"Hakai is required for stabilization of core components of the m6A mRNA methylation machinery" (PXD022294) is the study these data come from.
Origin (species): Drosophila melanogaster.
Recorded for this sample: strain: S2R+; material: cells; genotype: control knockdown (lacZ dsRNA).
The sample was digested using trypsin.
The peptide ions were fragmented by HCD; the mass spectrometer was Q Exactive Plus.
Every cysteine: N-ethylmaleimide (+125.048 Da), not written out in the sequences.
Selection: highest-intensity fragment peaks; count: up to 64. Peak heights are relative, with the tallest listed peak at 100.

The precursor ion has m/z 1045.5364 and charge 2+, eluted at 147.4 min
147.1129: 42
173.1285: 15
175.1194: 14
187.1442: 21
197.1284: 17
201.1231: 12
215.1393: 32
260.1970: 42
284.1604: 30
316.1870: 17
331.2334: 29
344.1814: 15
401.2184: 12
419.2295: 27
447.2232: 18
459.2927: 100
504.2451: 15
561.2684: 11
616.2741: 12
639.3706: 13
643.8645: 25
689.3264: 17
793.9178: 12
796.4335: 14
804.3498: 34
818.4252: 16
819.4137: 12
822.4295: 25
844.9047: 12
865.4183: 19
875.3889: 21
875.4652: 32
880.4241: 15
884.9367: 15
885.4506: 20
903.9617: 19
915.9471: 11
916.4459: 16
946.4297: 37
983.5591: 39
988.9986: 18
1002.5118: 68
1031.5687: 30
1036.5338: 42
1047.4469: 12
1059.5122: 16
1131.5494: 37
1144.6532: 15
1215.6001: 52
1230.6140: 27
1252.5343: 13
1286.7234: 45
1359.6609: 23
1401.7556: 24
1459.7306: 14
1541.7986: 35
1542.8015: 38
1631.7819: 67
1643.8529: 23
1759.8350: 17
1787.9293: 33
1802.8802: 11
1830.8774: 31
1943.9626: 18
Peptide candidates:
1) (+26)-LGSYGGQDAAIRPFGDGAALK - unlikely, 30%
Neutral mass: 2089.058 Da
Peak identities:
147.1129: 42 = y1
173.1285: 15 = ?
175.1194: 14 = ?
187.1442: 21 = ?
197.1284: 17 = b2
201.1231: 12 = ?
215.1393: 32 = ?
260.1970: 42 = y2
284.1604: 30 = b3
316.1870: 17 = ?
331.2334: 29 = y3
344.1814: 15 = ?
401.2184: 12 = ?
419.2295: 27 = a4
447.2232: 18 = b4
459.2927: 100 = y5
504.2451: 15 = b5
561.2684: 11 = b6
616.2741: 12 = ?
639.3706: 13 = ?
643.8645: 25 = y13++
689.3264: 17 = b7
793.9178: 12 = y16++
796.4335: 14 = ?
804.3498: 34 = b8
818.4252: 16 = ?
819.4137: 12 = ?
822.4295: 25 = y17++
844.9047: 12 = b17++
865.4183: 19 = ?
875.3889: 21 = b9
875.4652: 32 = y9
880.4241: 15 = b18++
884.9367: 15 = ?
885.4506: 20 = ?
903.9617: 19 = y18++
915.9471: 11 = b19++
916.4459: 16 = b19++ isotope
946.4297: 37 = b10
983.5591: 39 = ?
988.9986: 18 = ?
1002.5118: 68 = ?
1031.5687: 30 = y10
1036.5338: 42 = precursor-H2O++
1047.4469: 12 = ?
1059.5122: 16 = b11
1131.5494: 37 = ?
1144.6532: 15 = y11
1215.6001: 52 = ?
1230.6140: 27 = ?
1252.5343: 13 = ?
1286.7234: 45 = y13
1359.6609: 23 = ?
1401.7556: 24 = y14
1459.7306: 14 = b14
1541.7986: 35 = ?
1542.8015: 38 = ?
1631.7819: 67 = b16
1643.8529: 23 = y17
1759.8350: 17 = b18
1787.9293: 33 = ?
1802.8802: 11 = a19
1830.8774: 31 = b19
1943.9626: 18 = b20